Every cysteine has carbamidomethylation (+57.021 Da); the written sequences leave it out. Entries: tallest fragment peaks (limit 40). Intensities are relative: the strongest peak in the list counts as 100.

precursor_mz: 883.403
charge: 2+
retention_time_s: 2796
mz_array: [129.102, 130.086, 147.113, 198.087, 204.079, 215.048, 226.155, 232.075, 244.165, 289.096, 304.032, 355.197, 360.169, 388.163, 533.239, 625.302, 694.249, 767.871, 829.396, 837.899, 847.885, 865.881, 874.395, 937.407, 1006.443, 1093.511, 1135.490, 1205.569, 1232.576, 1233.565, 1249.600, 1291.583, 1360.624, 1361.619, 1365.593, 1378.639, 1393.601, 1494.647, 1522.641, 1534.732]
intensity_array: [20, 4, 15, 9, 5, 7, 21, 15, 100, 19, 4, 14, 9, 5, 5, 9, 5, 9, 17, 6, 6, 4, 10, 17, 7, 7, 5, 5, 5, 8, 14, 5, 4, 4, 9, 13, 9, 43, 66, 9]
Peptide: ACGVEGVRPGSYCEPK
Certainty: almost certain
Cleavages seen: 11 of 15; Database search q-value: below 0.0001; Protein match: Aconitate hydratase B (acnB, A0AAI8QH17); Protein's organism: Helicobacter cinaedi
What each peak is: 147.113 (y1), 244.165 (y2), 533.239 (y4), 937.407 (y8), 1093.511 (y9), 1249.600 (y11), 625.302 (y11^2), 1378.639 (y12), 1534.732 (y14), 767.871 (y14^2), 847.885 (y15^2), 232.075 (b2), 289.096 (b3), 388.163 (b4), 829.396 (b8), 1233.565 (b12), 1393.601 (b13), 1522.641 (b14), 129.102 (y1-H2O), 130.086 (y1-NH3), 226.155 (y2-H2O), 355.197 (y3-H2O), 1232.576 (y11-NH3), 1360.624 (y12-H2O), 1361.619 (y12-NH3), 204.079 (a2), 360.169 (a4), 1205.569 (a12), 1494.647 (a14), 874.395 (precursor-H2O^2), 694.249 (int. PGSYCE)

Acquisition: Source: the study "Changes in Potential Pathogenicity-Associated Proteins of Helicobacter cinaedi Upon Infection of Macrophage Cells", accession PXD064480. Sample origin: Helicobacter cinaedi CCUG 18818 = ATCC BAA-847. Conditions of this sample: strain: ATCC BAA-847. enzyme=trypsin. MS used: Q Exactive HF.